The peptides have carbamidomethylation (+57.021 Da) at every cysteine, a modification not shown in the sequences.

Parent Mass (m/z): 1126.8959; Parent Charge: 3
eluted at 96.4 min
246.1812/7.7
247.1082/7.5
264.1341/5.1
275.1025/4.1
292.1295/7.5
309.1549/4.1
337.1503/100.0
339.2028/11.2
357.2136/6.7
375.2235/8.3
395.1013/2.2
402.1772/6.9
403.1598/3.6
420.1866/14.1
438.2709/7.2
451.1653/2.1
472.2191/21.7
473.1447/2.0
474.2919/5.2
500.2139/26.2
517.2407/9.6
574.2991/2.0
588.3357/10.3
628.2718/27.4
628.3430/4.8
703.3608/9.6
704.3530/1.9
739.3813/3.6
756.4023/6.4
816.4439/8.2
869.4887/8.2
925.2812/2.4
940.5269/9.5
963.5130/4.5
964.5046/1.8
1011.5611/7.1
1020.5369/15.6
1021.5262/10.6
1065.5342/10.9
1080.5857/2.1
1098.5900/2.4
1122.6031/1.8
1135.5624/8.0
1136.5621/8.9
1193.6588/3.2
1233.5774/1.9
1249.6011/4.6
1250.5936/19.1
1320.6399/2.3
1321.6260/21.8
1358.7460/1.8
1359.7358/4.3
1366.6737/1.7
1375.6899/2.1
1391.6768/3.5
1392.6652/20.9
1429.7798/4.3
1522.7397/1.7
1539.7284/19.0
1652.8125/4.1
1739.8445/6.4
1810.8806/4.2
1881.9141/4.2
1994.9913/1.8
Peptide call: QAQYQPQQVWQLAASLFAANN(deam)GFLDNVEVK (90%)
PTMs: deamidation on N21
Calculated monoisotopic mass: 3377.6681 Da
Error: -0.6 ppm
Explained intensity: 18%
Cleavages seen: 12 of 29
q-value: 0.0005
Source protein: ATP synthase subunit alpha (atpA, A0A367PMN4)
Species: Cupriavidus necator
Measured neutral mass: 3377.666 Da
Order not shown by the fragments: Q1-F17, V29-K30
Fragment ions:
246.1812 y2
375.2235 y3
474.2919 y4
588.3357 y5
703.3608 y6
816.4439 y7
963.5130 y8
1020.5369 y9
1135.5624 y10
1249.6011 y11
1320.6399 y12
1391.6768 y13
357.2136 y3-H2O
1136.5621 y10 iso1

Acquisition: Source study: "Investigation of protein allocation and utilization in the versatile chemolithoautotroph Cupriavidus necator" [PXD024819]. In terms of species, the sample is from Cupriavidus necator H16. The sample: strain: H16 (DSM 428); genome: GCA_000009285.2; material: whole cells; setting: chemostat steady state; medium: minimal medium, ammonium limitation (fructose carbon source); dilution rate: 0.25 per hour. Digestion protease: trypsin. Instrument: Q Exactive HF (fragmentation by HCD).